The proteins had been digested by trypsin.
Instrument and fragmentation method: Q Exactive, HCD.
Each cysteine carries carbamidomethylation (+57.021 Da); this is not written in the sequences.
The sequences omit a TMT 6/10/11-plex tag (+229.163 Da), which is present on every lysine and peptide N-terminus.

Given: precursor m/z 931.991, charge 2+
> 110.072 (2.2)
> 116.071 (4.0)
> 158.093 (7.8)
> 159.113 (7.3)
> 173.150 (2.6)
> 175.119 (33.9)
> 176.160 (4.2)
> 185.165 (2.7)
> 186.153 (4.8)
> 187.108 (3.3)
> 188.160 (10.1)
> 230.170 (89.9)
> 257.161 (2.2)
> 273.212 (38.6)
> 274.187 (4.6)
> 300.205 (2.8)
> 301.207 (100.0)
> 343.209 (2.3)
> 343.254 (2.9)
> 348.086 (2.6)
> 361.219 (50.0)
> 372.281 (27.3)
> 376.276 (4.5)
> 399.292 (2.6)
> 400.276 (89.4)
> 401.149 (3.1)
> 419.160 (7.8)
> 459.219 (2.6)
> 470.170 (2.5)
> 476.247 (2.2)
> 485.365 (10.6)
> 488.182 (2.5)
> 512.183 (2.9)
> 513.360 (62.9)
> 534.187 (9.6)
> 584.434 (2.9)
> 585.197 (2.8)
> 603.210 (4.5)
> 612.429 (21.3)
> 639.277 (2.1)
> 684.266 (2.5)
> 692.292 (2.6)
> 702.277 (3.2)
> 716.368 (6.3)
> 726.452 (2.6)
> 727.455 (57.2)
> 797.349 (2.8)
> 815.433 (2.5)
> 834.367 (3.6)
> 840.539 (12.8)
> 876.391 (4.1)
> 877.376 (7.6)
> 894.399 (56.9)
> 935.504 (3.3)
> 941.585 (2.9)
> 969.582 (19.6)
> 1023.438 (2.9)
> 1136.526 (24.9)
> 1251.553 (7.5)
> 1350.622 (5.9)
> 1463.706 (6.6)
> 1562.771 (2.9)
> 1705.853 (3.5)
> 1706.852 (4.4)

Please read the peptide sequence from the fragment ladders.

At charge 2+, a precursor m/z of 931.991 gives a neutral mass of 1861.967 Da.

The y ladder begins at 19.018 (water plus a proton) and is read from the C-terminus:
y1 175.119: +156.101 = R
y2 274.187: +99.068 = V
y3 361.219: +87.032 = S
y4 476.247: +115.028 = D
y5 639.277: +163.030 = M(+31.99)
y7 797.349: +158.072 = a gap that fits A + S, or G + T (order open)
y8 894.399: +97.050 = P
y9 1023.438: +129.039 = E
y10 1136.526: +113.088 = L/I
y11 1251.553: +115.027 = D
y12 1350.622: +99.069 = V
y13 1463.706: +113.084 = L/I
y14 1562.771: +99.065 = V
End of the y ladder to MH+: 300.20 = A with the terminal +229.16

Take a proton (1.007) as the start and read the b series from the N-terminus:
b1 301.207: +300.200 = A with the terminal +229.16
b2 400.276: +99.069 = V
b3 513.360: +113.084 = L/I
b4 612.429: +99.069 = V
b5 727.455: +115.026 = D
b6 840.539: +113.084 = L/I
b7 969.582: +129.043 = E

Reading, N- to C-terminus: AVLVDLEP<gap 158.072>M(diox)DSVR (unresolved stretches are given as masses). L is written for L/I.

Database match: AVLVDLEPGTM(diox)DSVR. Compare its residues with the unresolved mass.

Gap 158.072 -> GT (158.069)
Calculated mass 1861.966 Da; observed 1861.967 Da.

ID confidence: probable
Labelled peaks: y1-NH3+ = 158.093, int. SV-CO = 159.113, y1+ = 175.119, int. SV = 187.108, cleaved tag = 230.170, y2-NH3+ = 257.161, a1+ = 273.212, y2+ = 274.187, b1+ = 301.207, y3-H2O+ = 343.209, y3+ = 361.219, a2+ = 372.281, b2+ = 400.276, int. PGTM(diox) = 419.160, y4-NH3+ = 459.219, y4+ = 476.247, a3+ = 485.365, b3+ = 513.360, int. PGTM(diox)D = 534.187, a4+ = 584.434, b4+ = 612.429, y5+ = 639.277, b5+ = 727.455, y7+ = 797.349, b6+ = 840.539, y8-H2O+ = 876.391, y8-NH3+ = 877.376, y8+ = 894.399, a7+ = 941.585, b7+ = 969.582, y9+ = 1023.438, y10+ = 1136.526, y11+ = 1251.553, y12+ = 1350.622, y13+ = 1463.706, y14+ = 1562.771